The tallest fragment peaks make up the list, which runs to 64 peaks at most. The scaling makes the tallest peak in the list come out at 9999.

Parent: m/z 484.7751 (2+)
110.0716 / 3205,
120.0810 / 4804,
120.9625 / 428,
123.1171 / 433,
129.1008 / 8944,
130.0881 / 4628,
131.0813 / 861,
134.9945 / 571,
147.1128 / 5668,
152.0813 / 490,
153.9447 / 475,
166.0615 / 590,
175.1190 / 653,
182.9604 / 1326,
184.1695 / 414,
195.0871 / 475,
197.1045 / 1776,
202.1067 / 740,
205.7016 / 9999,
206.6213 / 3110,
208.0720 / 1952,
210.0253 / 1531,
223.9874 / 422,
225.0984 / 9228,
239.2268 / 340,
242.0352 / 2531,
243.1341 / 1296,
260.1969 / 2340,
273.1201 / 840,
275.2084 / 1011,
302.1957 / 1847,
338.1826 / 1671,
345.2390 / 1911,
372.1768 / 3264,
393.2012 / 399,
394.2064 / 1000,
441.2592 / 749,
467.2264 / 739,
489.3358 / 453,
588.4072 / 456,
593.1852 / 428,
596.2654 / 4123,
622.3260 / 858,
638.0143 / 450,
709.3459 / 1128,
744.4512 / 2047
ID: SHLEEILK (99%)
Theoretical neutral mass: 967.5338 Da
Mass error: +1.9 ppm
Protein: Fe-S cluster assembly protein SufB (sufB, A0A5C0XPR0)
Location: 5-12
Neutral mass: 967.536 Da
Residues the ladder does not order: none
Labelled peaks: 110.0716 Imm-H | 129.1008 y1-H2O | 130.0881 y1-NH3 | 147.1128 y1 | 197.1045 a2 | 225.0984 b2 | 243.1341 int LE | 260.1969 y2 | 338.1826 b3 | 372.1768 int LEE | 441.2592 y7++ | 467.2264 b4 | 596.2654 b5 | 709.3459 b6 | 744.4512 y6

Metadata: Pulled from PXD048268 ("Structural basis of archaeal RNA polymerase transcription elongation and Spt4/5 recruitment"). The sample was sourced from Pyrococcus furiosus. Structure-function study of archaeal RNA polymerase and Spt4/5 in Pyrococcus furiosus. Affinity purification-mass spectrometry compared His-tagged RNA polymerase (rpoD-tagged strain) pulldowns with a His-tag-only control strain to identify interacting proteins, four replicates each. Recorded for this sample: strain: HisOnly; material: His-tag affinity eluate from cell lysate; genotype: plasmid expressing 6xHis-tag only; treatment: pulldown bait: His-tag only (control); time: 12 hours growth; medium: half-strength SME with yeast extract, peptone, pyruvate; setting: 95 °C, anaerobic. The protease used was trypsin. Instrument used: Q Exactive HF.